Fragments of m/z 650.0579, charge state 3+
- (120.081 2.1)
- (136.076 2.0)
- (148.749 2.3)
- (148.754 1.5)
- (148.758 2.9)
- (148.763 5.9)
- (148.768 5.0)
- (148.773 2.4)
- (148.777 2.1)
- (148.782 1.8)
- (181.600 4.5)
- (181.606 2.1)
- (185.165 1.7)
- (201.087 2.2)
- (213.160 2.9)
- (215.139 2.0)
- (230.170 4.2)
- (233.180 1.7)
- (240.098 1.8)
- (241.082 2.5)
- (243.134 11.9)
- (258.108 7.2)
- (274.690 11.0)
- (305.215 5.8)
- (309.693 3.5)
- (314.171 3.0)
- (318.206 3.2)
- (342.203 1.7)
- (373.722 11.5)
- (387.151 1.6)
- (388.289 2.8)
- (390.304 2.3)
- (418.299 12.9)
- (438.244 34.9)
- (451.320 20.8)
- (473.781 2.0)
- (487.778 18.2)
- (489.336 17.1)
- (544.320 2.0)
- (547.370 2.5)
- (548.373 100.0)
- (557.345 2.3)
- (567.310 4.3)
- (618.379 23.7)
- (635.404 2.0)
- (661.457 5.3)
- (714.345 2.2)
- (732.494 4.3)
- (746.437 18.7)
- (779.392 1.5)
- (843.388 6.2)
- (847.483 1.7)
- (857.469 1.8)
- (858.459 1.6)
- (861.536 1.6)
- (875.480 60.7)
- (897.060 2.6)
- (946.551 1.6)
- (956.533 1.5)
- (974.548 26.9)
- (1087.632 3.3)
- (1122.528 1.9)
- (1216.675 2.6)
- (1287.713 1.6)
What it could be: {"[TMTpro]-IAEQEVLEALPK[TMTpro]": 0.99}
Modified residues: a TMTpro tag on the N-terminus and a TMTpro tag on K12
Chemical formula: C76[13C]14H152N16[15N]4O26
Calculated mass: 1947.1538 Da
Explained intensity: 71%
Protein match: Neutral cholesterol ester hydrolase 1 (Nceh1, Q8BLF1)
Residues: 328-339
Organism: Mus musculus
Cleavage: one end was not made by the enzyme
Ions assigned:
y1: 451.32
y2: 548.37
y2^2: 274.69
y3: 661.46
y4: 732.49
y5: 861.54
b1: 418.30
b2: 489.34
b3: 618.38
b4: 746.44
b5: 875.48
b6: 974.55
b7: 1087.63
b8: 1216.68
b9: 1287.71
b5-H2O: 857.47
b5-NH3: 858.46
b6-H2O: 956.53
a1: 390.30
a5: 847.48
a6: 946.55
internal VL-CO: 185.17
internal AE: 201.09
internal VL: 213.16
internal LE-CO: 215.14
internal EQ-H2O: 240.10
internal LE: 243.13
internal EQ: 258.11
internal LEA: 314.17
internal EVL: 342.20
internal EQE: 387.15
intact tag: 305.22

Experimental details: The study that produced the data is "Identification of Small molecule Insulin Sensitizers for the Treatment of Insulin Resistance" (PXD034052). The sample was prepared from Mus musculus. Sample conditions: multiplex: pooled TMTpro-16plex channels of mixed experimental conditions. Protease: trypsin. Note that the data were acquired on Orbitrap Eclipse with HCD fragmentation.